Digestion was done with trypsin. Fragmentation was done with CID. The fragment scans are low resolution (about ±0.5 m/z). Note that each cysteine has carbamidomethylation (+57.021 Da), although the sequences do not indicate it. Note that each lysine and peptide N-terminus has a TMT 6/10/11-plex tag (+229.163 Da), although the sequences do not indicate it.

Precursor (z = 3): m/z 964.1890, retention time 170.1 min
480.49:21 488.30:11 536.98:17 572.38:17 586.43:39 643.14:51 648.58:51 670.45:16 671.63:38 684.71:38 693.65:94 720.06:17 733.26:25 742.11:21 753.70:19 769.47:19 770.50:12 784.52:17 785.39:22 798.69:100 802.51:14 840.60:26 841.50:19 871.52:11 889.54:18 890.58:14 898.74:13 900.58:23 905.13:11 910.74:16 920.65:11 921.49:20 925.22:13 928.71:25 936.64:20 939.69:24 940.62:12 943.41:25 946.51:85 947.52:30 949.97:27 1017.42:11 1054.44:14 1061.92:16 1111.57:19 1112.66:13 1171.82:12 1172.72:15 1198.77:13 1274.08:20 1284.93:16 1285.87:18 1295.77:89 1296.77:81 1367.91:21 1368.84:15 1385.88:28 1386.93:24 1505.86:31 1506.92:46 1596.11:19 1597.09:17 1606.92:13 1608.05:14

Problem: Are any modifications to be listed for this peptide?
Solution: No reportable modification.

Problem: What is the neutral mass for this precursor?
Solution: 2889.545 Da; that is (m/z − 1.00728) times 3.

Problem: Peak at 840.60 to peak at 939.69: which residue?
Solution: gap=99.09; residue=valine (V); residue mass=99.07

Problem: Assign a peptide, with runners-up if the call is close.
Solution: DSLREELVITPLPSGDVAATFQFR
Confidence in the match: 99%

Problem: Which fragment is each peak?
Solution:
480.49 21 b6(2+)
488.30 11 n/a
536.98 17 b7(2+)
572.38 17 n/a
586.43 39 b8(2+)
643.14 51 b9(2+)
648.58 51 y12(2+)
670.45 16 n/a
671.63 38 n/a
684.71 38 n/a
693.65 94 b10(2+)
720.06 17 n/a
733.26 25 n/a
742.11 21 b11(2+)
753.70 19 y14(2+)
769.47 19 y6
770.50 12 y6 iso1
784.52 17 n/a
785.39 22 n/a
798.69 100 b12(2+)
802.51 14 n/a
840.60 26 y7
841.50 19 n/a
871.52 11 n/a
889.54 18 n/a
890.58 14 n/a
898.74 13 n/a
900.58 23 n/a
905.13 11 n/a
910.74 16 n/a
920.65 11 n/a
921.49 20 n/a
925.22 13 n/a
928.71 25 n/a
936.64 20 n/a
939.69 24 y8
940.62 12 y8 iso1
943.41 25 n/a
946.51 85 n/a
947.52 30 n/a
949.97 27 n/a
1017.42 11 n/a
1054.44 14 n/a
1061.92 16 b18(2+)
1111.57 19 y10
1112.66 13 y10 iso1
1171.82 12 b8
1172.72 15 n/a
1198.77 13 y11
1274.08 20 y23(2+)
1284.93 16 b9
1285.87 18 n/a
1295.77 89 y12
1296.77 81 y12 iso1
1367.91 21 b10-H2O
1368.84 15 n/a
1385.88 28 b10
1386.93 24 b10 iso1
1505.86 31 y14
1506.92 46 n/a
1596.11 19 b12
1597.09 17 b12 iso1
1606.92 13 y15
1608.05 14 y15 iso1

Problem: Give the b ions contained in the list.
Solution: b6, b7, b8, b9, b10, b11, b12 and b18.